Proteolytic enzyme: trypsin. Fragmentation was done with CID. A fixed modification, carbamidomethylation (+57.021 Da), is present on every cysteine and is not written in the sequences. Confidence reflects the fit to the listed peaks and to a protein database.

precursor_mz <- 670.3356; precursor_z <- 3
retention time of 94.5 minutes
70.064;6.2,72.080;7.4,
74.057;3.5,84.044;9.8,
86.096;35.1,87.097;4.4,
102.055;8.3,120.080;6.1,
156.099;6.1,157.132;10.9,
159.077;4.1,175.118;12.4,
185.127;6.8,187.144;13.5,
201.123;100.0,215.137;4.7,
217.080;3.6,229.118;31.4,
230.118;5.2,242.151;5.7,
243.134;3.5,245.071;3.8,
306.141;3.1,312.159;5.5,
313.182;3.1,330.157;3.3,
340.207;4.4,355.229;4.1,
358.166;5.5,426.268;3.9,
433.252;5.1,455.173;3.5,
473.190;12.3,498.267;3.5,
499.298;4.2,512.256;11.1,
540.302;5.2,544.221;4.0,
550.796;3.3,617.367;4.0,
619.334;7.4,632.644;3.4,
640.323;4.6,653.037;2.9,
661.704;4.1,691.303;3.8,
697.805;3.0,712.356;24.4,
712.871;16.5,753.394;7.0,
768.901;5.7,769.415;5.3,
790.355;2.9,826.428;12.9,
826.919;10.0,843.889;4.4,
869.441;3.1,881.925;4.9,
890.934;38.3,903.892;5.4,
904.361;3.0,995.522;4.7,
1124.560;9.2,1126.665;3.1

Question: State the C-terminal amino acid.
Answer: That is arginine (R).

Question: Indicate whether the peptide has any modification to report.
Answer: No.

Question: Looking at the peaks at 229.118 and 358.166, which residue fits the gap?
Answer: Delta = 129.048; match: glutamate (E) (residue mass 129.043).

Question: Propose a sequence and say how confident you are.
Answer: DIEDLGELEEILQAEHR
Reliability: 0.99
Other candidates: none found

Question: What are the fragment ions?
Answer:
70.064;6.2 ?,72.080;7.4 ?,
74.057;3.5 ?,84.044;9.8 immonium E-H2O,
86.096;35.1 immonium L/I,87.097;4.4 ?,
102.055;8.3 immonium E,120.080;6.1 ?,
156.099;6.1 ?,157.132;10.9 ?,
159.077;4.1 ?,175.118;12.4 y(1),
185.127;6.8 ?,187.144;13.5 ?,
201.123;100.0 a(2),215.137;4.7 internal-IE-CO,
217.080;3.6 ?,229.118;31.4 b(2),
230.118;5.2 ?,242.151;5.7 internal-LQ,
243.134;3.5 internal-IE,245.071;3.8 ?,
306.141;3.1 ?,312.159;5.5 ?,
313.182;3.1 ?,330.157;3.3 ?,
340.207;4.4 ?,355.229;4.1 ?,
358.166;5.5 b(3),426.268;3.9 internal-ILQA,
433.252;5.1 ?,455.173;3.5 b(4)-H2O,
473.190;12.3 b(4),498.267;3.5 y(8)^2,
499.298;4.2 ?,512.256;11.1 y(4),
540.302;5.2 ?,544.221;4.0 ?,
550.796;3.3 ?,617.367;4.0 ?,
619.334;7.4 y(10)^2,632.644;3.4 ?,
640.323;4.6 y(5),653.037;2.9 ?,
661.704;4.1 ?,691.303;3.8 ?,
697.805;3.0 ?,712.356;24.4 y(12)^2,
712.871;16.5 ?,753.394;7.0 y(6),
768.901;5.7 y(13)^2,769.415;5.3 ?,
790.355;2.9 ?,826.428;12.9 y(14)^2,
826.919;10.0 ?,843.889;4.4 ?,
869.441;3.1 ?,881.925;4.9 y(15)-H2O^2,
890.934;38.3 y(15)^2,903.892;5.4 ?,
904.361;3.0 ?,995.522;4.7 y(8),
1124.560;9.2 y(9),1126.665;3.1 ?